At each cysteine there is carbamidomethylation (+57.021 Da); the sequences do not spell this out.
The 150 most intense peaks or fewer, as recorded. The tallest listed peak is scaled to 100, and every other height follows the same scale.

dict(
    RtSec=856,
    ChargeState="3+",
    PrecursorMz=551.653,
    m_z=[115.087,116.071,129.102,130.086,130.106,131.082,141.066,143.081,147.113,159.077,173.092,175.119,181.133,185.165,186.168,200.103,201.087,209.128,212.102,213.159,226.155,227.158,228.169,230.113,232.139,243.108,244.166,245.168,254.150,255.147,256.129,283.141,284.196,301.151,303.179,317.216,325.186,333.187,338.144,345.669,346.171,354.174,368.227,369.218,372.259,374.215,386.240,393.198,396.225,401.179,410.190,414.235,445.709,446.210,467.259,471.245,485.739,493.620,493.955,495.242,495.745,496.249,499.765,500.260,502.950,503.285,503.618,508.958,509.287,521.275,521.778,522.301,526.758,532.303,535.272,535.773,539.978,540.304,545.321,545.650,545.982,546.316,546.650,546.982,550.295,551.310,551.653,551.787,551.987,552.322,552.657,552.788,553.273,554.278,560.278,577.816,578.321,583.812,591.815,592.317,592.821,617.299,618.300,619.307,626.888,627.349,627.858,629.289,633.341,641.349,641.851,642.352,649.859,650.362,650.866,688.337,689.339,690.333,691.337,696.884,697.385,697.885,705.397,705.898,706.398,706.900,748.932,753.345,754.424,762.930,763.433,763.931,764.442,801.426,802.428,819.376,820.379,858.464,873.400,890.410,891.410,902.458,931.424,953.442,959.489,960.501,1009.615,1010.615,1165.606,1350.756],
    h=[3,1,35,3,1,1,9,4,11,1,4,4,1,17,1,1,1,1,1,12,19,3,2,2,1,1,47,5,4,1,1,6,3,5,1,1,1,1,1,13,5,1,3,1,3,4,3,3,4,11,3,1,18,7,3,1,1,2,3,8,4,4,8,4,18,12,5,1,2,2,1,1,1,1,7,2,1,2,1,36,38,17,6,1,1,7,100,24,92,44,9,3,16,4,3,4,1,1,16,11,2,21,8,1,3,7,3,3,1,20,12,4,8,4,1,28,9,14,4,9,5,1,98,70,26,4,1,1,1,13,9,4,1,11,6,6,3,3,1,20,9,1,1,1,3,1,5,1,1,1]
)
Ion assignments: p+++ 551.653, b12++ 705.397, p+++ iso1 551.987, b12++ iso1 705.898, y2 244.166, p+++ iso2 552.322, p-H2O+++ iso1 545.982, p-H2O+++ 545.650, y1-H2O 129.102, b12++ iso2 706.398, b11++ 641.349, y2-H2O 226.155, p-H2O+++ iso2 546.316, b10++ 591.815, b11++ iso1 641.851, b10++ iso1 592.317, b3 401.179, y1 147.113, p+++ iso3 552.657, b12-NH3++ 696.884, b9++ 535.272, p-H2O+++ iso3 546.650, y2 iso1 245.168, b12-NH3++ iso1 697.385, b12++ iso3 706.900, b11++ iso2 642.352, y2-H2O iso1 227.158, y5-NH3++ 284.196, b6++ 393.198, b5 629.289, y3 372.259, y11++ 626.888, y1-NH3 130.086, b9++ iso1 535.773, b10++ iso2 592.821, b8++ 485.739, b12-NH3++ iso2 697.885, y1-H2O iso1 130.106, y13++ 748.932, b10-NH3 1165.606, b9-NH3++ 526.758, b8-NH3 953.442
Call: REDVERGQVIVKPK
Match confidence: 99%
Calculated monoisotopic mass: 1651.9370 Da
Bonds covered: 10 of 13
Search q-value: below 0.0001
Taxon: Frankia alni
Probable co-eluting peptide: LVAEHGYTGR (2+, m/z 551.79): y1 175.119, b2 213.159, y2 232.139, y3 333.187, y4 496.249, b5 550.295, y5 553.273, y6 690.333, y7 819.376, y8 890.410

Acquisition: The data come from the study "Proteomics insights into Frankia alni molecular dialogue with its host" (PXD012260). The sample derives from Frankia alni ACN14a. Sample details: strain: ACN14a. For digestion, trypsin was used. Spectrometer: Q Exactive.